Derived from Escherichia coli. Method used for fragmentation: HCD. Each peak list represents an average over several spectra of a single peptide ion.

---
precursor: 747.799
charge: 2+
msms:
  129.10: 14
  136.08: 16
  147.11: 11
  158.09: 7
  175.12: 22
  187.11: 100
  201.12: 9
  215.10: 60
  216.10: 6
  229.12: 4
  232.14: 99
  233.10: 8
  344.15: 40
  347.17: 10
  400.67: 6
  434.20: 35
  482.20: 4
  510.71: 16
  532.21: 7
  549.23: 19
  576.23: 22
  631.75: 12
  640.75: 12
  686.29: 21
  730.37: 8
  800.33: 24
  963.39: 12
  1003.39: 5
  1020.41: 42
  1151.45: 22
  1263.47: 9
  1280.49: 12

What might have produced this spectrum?
DVEMGYNHDSN(+0.98)GR, 0.99

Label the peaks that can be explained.
imm Y (136.08) | y1-NH3 (158.09) | y1 (175.12) | a2 (187.11) | int. VE-CO (201.12) | b2 (215.10) | b2 isotope (216.10) | int. VE (229.12) | y2 (232.14) | b3 (344.15) | y3 (347.17) | y7 2+ (400.67) | y4 (434.20) | y8 2+ (482.20) | y9 2+ (510.71) | b5 (532.21) | y5 (549.23) | y10 2+ (576.23) | y11-H2O 2+ (631.75) | y11 2+ (640.75) | y6 (686.29) | y7 (800.33) | y8 (963.39) | y9-NH3 (1003.39) | y9 (1020.41) | y10 (1151.45) | b11 (1263.47) | y11 (1280.49)